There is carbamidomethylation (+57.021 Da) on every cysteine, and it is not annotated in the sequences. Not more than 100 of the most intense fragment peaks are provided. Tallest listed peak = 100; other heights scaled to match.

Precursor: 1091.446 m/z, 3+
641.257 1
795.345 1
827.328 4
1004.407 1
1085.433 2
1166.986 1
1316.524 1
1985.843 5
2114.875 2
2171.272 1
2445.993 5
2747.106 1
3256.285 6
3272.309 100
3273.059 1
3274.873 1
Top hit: FDYTNWDTDEPNNAGEGEDCLHMNAASAK, probability 0.60
Observed mass: 3271.316 Da
Ions assigned:
3272.309	parent
2445.993	y23
1985.843	y19
827.328	b6
2114.875	y20
1085.433	parent-H2O+++
795.345	y15++
1316.524	y24++
641.257	b5

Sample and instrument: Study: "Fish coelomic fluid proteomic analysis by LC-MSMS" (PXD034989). The proteins were cleaved with trypsin. MS instrument: timsTOF Pro.